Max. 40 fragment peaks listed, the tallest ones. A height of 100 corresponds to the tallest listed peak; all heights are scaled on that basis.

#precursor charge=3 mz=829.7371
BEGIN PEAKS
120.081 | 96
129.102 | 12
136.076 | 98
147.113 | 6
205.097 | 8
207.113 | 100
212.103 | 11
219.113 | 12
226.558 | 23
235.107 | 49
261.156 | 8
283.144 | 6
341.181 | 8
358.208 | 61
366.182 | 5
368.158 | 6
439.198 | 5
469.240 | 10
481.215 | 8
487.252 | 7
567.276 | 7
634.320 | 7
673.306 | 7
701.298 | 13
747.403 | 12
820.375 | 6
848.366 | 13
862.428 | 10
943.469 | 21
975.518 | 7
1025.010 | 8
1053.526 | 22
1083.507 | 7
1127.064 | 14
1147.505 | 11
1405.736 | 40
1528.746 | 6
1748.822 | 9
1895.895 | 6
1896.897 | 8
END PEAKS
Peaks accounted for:
147.113	y_1
261.156	y_2
358.208	y_3
487.252	y_4
634.320	y_5
747.403	y_6
862.428	y_7
975.518	y_8
1405.736	y_12
943.469	y_17 2+
1025.010	y_18 2+
1053.526	y_19 2+
1127.064	y_20 2+
235.107	b_2
439.198	b_4
129.102	y_1-H2O
341.181	y_3-NH3
469.240	y_4-H2O
207.113	a_2
205.097	internal-FG
212.103	internal-PN
368.158	internal-YFG
120.081	F immonium
136.076	Y immonium
Rank 1: AYFGYGSQAHPSFVIDLFEPNK [0.99]
Mods: none; Calculated mass: 2486.1907 Da; Bond coverage: 13 of 21; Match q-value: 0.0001; Protein match: ABC-type dipeptide transport system, periplasmic component (Ferpe_0409, H9UAK6); Protein positions: 319-340; Observed mass: 2486.189 Da; Residues whose order the peaks leave open: A1-Y2, G6-H10, P11-V14

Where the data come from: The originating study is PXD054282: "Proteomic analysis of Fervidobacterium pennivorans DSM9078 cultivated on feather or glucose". Sample species: Fervidobacterium pennivorans DSM 9078. The sample: strain: DSM 9078; genome: CP003260. Digestion protease: trypsin. The experiment used Orbitrap Exploris 480 as its mass spectrometer.